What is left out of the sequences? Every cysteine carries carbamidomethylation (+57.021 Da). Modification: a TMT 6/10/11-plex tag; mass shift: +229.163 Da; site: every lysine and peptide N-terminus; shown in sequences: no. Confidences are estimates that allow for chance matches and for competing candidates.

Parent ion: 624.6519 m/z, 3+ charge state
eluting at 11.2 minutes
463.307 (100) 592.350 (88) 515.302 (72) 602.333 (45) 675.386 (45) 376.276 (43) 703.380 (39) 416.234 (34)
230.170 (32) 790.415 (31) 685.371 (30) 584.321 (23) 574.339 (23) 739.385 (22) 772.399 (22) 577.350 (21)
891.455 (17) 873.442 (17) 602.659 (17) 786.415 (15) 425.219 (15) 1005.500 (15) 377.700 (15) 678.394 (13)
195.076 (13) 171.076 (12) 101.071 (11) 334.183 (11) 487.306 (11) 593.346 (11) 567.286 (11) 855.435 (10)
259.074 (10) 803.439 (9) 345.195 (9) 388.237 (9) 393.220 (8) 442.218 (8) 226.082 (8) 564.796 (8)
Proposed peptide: DAVSTSTNQM(+15.99)ESK
Posterior probability: 99%
Precursor mass error: -0.5 ppm
Matched intensity: 80%
Cleavages seen: 12 of 12
From protein: Kinectin (KTN1, Q90631)
Precursor neutral mass: 1870.934 Da
Peak annotations:
- 376.28: y1
- 463.31: y2
- 592.35: y3
- 739.39: y4
- 345.20: b1
- 416.23: b2
- 515.30: b3
- 602.33: b4
- 703.38: b5
- 790.42: b6
- 891.46: b7
- 1005.50: b8
- 574.34: y3-H2O
- 803.44: y5-CH4SO
- 425.22: y5-H2O^2
- 584.32: b4-H2O
- 685.37: b5-H2O
- 772.40: b6-H2O
- 873.44: b7-H2O
- 388.24: a2
- 487.31: a3
- 675.39: a5
- 101.07: imm(Q)
- 230.17: intact tag

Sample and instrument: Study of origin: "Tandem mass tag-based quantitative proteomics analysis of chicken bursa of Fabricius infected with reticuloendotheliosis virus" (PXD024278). This sample is of Gallus gallus origin. Sample conditions: strain: specific-pathogen-free chicken; material: bursa of Fabricius; fraction: 5. Protease used: trypsin. The measurements used Q Exactive Plus as the mass spectrometer and HCD for fragmentation.